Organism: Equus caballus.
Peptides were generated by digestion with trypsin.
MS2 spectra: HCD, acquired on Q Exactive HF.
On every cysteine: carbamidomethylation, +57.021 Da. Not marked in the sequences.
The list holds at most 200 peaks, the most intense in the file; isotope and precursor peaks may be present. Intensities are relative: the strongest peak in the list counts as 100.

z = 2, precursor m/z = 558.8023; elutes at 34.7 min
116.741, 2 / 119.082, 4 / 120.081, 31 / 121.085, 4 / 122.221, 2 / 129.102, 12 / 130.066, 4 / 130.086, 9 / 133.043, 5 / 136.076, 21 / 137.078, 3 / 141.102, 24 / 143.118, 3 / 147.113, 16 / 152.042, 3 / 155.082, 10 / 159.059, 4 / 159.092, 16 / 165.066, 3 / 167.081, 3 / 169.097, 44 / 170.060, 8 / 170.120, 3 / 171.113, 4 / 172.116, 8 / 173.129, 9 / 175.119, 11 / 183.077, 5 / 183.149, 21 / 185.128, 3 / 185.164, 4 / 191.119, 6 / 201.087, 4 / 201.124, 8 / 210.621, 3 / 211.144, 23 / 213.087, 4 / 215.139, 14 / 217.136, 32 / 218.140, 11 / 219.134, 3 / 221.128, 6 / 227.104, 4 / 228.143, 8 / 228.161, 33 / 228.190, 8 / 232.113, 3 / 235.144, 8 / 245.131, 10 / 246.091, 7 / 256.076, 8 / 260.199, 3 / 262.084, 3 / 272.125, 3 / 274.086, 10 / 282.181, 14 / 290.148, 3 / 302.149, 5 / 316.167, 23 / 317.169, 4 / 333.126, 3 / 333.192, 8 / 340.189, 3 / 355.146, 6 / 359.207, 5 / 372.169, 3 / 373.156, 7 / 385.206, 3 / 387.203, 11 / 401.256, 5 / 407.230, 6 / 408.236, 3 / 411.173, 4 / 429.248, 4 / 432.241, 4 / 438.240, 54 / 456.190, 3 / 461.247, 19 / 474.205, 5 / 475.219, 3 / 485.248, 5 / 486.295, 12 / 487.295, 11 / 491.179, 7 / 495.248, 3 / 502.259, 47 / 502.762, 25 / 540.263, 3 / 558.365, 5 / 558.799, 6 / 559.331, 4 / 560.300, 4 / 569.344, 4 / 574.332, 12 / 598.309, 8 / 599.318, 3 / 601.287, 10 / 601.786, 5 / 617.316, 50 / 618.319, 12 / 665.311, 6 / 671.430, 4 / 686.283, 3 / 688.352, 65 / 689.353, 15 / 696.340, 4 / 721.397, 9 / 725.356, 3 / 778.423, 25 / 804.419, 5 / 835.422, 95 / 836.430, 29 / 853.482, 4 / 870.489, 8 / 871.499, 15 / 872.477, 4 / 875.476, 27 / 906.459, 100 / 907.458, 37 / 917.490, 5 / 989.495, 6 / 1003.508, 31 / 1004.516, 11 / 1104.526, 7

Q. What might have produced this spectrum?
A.
1. LPAFAGQWAR (confident, 99%)

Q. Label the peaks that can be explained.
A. 906.459 [y8+], 835.422 [y7+], 688.352 [y6+], 617.316 [y5+], 502.259 [y9++], 169.097 [PA internal], 907.458 [y8+ 13C], 1003.508 [y9+], 120.081 [F immonium], 836.430 [y7+ 13C], 502.762 [y9++ 13C], 141.102 [PA-CO internal], 211.144 [b2+], 316.167 [PAF internal], 183.149 [a2+], 159.092 [W immonium], 689.353 [y6+ 13C], 282.181 [b3+], 618.319 [y5+ 13C], 1004.516 [y9+ 13C], 175.119 [y1+], 387.203 [PAFA internal], 558.799 [prec++], 401.256 [a4+], 121.085 [F immonium 13C], 317.169 [PAF internal 13C], 429.248 [b4+], 290.148 [AFA internal], 372.169 [GQW internal]

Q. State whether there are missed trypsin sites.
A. None were missed.

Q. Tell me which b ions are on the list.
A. b2, b3 and b4.

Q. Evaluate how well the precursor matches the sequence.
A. Theoretical m/z 558.8011; mass error +2.2 ppm.